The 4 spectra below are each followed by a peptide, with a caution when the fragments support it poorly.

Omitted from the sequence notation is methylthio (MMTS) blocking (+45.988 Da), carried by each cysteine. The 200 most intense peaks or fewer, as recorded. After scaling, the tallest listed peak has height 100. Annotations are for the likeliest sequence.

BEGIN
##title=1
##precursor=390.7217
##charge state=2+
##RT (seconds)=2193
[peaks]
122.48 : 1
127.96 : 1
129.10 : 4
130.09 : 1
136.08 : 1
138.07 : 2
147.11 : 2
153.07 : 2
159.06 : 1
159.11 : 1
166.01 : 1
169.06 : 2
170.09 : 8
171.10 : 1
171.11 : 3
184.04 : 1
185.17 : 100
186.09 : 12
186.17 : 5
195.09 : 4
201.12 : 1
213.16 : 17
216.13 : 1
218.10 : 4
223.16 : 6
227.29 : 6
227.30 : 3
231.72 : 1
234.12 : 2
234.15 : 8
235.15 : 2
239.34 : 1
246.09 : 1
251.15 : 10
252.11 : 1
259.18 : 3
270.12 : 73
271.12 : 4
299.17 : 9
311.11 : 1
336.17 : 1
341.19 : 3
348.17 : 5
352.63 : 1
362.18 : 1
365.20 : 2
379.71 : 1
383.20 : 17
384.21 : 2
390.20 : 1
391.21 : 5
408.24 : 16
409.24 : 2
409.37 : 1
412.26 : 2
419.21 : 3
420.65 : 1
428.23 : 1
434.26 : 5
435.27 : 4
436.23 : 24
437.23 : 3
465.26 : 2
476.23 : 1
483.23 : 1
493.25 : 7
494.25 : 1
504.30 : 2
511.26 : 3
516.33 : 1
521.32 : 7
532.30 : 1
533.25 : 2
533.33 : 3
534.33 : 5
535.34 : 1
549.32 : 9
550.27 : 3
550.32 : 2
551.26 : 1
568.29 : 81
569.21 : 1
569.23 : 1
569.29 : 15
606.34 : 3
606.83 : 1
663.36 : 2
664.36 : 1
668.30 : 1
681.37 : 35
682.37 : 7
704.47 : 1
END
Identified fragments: no assignments
Putative IDs: not identified

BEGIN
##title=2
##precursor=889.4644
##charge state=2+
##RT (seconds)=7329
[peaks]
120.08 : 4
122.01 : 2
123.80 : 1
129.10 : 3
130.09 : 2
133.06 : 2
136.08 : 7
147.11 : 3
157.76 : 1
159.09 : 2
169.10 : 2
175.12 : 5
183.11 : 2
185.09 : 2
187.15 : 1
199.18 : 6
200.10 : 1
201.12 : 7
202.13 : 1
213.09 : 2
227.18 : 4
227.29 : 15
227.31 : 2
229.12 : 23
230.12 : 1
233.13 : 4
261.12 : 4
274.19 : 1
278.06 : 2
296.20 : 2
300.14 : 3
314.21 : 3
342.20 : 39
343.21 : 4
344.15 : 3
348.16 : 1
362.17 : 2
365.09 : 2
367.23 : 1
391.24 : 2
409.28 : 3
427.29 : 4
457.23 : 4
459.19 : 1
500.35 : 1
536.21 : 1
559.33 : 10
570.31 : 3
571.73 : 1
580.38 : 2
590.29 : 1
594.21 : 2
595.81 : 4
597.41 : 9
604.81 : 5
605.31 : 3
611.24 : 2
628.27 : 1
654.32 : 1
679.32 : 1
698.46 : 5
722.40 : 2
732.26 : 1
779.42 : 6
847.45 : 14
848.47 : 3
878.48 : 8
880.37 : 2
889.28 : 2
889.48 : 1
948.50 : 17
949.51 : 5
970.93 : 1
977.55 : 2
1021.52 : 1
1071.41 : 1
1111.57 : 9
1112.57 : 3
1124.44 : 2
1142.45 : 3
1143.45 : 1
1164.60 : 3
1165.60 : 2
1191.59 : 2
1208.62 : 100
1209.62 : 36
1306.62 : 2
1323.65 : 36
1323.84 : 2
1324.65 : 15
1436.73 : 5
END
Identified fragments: 1208.62 = y10 | 342.20 = b3 | 1209.62 = y10+i | 1323.65 = y11 | 229.12 = b2 | 948.50 = y8 | 1324.65 = y11+i | 847.45 = y7 | 597.41 = y5 | 1111.57 = y9 | 201.12 = a2 | 136.08 = imm Y | 199.18 = int. LI-CO | 698.46 = y6 | 175.12 = y1 | 1436.73 = y12 | 604.81 = y10(2+) | 949.51 = y8+i | 457.23 = int. DLID | 233.13 = int. PY-CO | 261.12 = int. PY | 343.21 = b3+i | 227.18 = int. LI | 595.81 = y10-H2O(2+) | 1112.57 = y9+i | 570.31 = b5 | 605.31 = y10(2+)+i | 314.21 = a3 | 1191.59 = y10-NH3 | 362.17 = int. PYT | 580.38 = y5-NH3 | 185.09 = int. DP-CO | 1306.62 = y11-NH3 | 213.09 = int. DP | 230.12 = b2+i | 274.19 = y2 | 500.35 = y4 | 202.13 = a2+i
Putative IDs:
1. LDLIDPYTCTPLIVR (99%)
Formula: C80H132N18O23S2; Calculated monoisotopic mass: 1776.9154 Da; Bond coverage: 12 of 14; Residues the ladder does not order: L1-D2

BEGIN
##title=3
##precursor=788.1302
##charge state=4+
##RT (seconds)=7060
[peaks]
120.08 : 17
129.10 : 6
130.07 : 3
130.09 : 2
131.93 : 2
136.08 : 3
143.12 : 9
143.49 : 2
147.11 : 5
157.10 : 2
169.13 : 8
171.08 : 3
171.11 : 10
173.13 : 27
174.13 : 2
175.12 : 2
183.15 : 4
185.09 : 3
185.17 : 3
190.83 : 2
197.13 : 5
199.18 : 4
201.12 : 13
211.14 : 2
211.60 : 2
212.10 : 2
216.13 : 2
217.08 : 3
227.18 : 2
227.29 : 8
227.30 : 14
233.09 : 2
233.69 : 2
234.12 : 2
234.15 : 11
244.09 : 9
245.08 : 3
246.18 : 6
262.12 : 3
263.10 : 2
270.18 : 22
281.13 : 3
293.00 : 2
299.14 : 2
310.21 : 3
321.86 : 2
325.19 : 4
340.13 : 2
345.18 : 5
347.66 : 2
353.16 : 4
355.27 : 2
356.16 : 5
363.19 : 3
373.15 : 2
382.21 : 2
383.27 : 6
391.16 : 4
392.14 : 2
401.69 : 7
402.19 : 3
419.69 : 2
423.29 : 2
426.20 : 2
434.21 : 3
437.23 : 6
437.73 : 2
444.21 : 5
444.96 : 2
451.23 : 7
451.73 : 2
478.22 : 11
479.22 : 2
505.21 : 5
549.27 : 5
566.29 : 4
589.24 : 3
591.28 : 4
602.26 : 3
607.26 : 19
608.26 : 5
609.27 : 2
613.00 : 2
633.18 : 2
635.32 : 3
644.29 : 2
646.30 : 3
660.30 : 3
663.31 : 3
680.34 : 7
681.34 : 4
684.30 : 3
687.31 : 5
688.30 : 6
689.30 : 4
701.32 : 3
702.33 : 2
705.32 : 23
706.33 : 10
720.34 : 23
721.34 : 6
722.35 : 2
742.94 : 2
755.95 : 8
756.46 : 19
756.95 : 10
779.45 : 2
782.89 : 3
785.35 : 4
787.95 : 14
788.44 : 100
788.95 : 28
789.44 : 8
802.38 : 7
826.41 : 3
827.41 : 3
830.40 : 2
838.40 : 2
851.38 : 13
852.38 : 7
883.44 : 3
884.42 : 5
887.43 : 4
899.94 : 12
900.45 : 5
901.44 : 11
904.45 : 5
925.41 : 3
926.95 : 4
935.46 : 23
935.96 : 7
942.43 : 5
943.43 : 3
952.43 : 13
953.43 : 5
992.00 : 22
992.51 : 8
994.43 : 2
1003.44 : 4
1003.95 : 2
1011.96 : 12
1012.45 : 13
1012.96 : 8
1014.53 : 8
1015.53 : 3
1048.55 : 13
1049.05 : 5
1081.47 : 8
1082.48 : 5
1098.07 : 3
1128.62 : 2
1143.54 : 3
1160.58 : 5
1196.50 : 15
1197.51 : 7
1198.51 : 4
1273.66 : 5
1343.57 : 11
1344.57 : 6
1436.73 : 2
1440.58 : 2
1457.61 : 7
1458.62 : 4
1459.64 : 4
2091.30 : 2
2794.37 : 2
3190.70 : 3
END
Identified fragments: 173.13 = a2 | 705.32 = b6 | 720.34 = y6 | 607.26 = y5 | 120.08 = imm F | 1196.50 = y10 | 1012.45 = y18(2+)+i | 851.38 = y7 | 952.43 = y8 | 201.12 = b2 | 1011.96 = y18(2+) | 478.22 = y4 | 1343.57 = y11 | 234.15 = y2 | 901.44 = b8 | 706.33 = b6+i | 244.09 = int. NE | 1081.47 = y9 | 1014.53 = b9 | 169.13 = int. PV-CO | 1012.96 = y18(2+)+2i | 1197.51 = y10+i | 1457.61 = y12 | 802.38 = b7 | 852.38 = y7+i | 721.34 = y6+i | 688.30 = b6-NH3 | 129.10 = y1-H2O | 1344.57 = y11+i | 884.42 = b8-NH3 | 197.13 = int. PV | 687.31 = b6-H2O | 147.11 = y1 | 505.21 = int. NEFN | 345.18 = y3-H2O | 953.43 = y8+i | 608.26 = y5+i | 356.16 = int. PSNG | 1082.48 = y9+i | 444.21 = b4 | 325.19 = int. PLN | 1458.62 = y12+i | 566.29 = int. PSNGPL | 1003.44 = y18-NH3(2+) | 689.30 = b6-NH3+i | 391.16 = int. NEF | 591.28 = b5 | 1198.51 = y10+2i | 785.35 = b7-NH3 | 199.18 = int. II-CO | 183.15 = int. IP-CO | 245.08 = int. DE | 310.21 = int. PVI | 185.09 = int. PS | 262.12 = int. FN | 217.08 = int. ES | 883.44 = b8-H2O | 281.13 = int. PSN-H2O | 1015.53 = b9+i | 589.24 = y5-H2O | 363.19 = y3 | 211.14 = int. IP | 382.21 = int. NGPL | 130.09 = y1-NH3 | 1003.95 = y18-NH3(2+)+i | 1440.58 = y12-NH3 | 227.18 = int. II | 392.14 = int. FDE | 479.22 = y4+i | 373.15 = int. NEF-H2O | 233.09 = int. TM | 299.14 = int. PSN | 216.13 = y2-H2O | 234.12 = int. FN-CO | 722.35 = y6+2i | 423.29 = int. PVII | 212.10 = int. NP | 609.27 = y5+2i | 426.20 = y7(2+) | 157.10 = int. PS-CO | 174.13 = a2+i | 263.10 = int. FD
Putative IDs:
1. TVNEFNPVIIPSNGPLNFDETMIEDESK (99%)
Formula: C138H213N33O49S; Calculated monoisotopic mass: 3148.4911 Da; Bond coverage: 20 of 27; Residues the ladder does not order: T1-V2, N3-E4, P11-L16

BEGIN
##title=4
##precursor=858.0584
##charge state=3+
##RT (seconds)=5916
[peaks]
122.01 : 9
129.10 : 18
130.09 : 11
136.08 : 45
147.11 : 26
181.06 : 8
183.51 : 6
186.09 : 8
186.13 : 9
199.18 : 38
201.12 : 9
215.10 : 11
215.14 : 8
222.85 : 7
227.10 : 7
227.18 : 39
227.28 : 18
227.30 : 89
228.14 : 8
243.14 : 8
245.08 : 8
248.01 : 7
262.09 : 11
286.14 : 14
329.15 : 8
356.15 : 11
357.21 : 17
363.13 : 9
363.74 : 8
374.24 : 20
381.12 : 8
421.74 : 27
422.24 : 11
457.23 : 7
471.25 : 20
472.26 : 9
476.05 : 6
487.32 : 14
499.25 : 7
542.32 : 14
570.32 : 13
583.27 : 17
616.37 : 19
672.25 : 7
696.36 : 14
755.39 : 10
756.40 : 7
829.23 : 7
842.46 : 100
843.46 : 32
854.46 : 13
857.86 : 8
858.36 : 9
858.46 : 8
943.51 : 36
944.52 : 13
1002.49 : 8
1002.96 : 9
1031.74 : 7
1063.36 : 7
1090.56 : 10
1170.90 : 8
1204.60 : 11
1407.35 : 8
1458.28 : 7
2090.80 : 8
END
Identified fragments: 842.46 = y7 | 136.08 = imm Y | 227.18 = b2 | 199.18 = a2 | 943.51 = y8 | 843.46 = y7+i | 421.74 = y7(2+) | 147.11 = y1 | 471.25 = b4 | 374.24 = y3 | 616.37 = y5 | 129.10 = y1-H2O | 357.21 = y3-NH3 | 583.27 = int. PEELN | 487.32 = y4 | 286.14 = int. DVA | 542.32 = a5 | 696.36 = int. PEELNI | 570.32 = b5 | 854.46 = b8 | 215.10 = int. DV | 262.09 = int. NM[Oxidation] | 422.24 = y7(2+)+i | 1204.60 = y10 | 356.15 = int. PEE | 130.09 = y1-NH3 | 755.39 = b7 | 1090.56 = y9 | 363.13 = int. NM[Oxidation]T | 472.26 = y8(2+) | 215.14 = int. LE-CO | 228.14 = int. LN | 329.15 = int. NVD | 186.09 = int. AN | 245.08 = int. ED | 243.14 = int. LE | 457.23 = int. LEDV | 756.40 = b7+i | 227.10 = int. PE
Putative IDs:
1. LLEDVANVDCSYNM[Oxidation]TPEELNIK (99%)
Formula: C108H174N26O40S3; Calculated monoisotopic mass: 2571.1543 Da; Bond coverage: 13 of 21; Organism: Arabidopsis thaliana; Residues the ladder does not order: E3-D4, A6-N7, D9-Y12, P16-E17, N20-I21

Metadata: This one is from Arabidopsis thaliana. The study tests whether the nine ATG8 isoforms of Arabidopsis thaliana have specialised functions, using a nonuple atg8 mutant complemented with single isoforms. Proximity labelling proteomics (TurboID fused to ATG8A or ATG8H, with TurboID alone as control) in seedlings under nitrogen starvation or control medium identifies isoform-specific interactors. Sample details: strain: Col-0; material: seedlings, 7-day-old; extract: streptavidin pull-down of biotinylated proteins, on-bead trypsin digest. Enzyme used for proteolysis: trypsin. Run on Orbitrap Exploris 480, fragmented with HCD.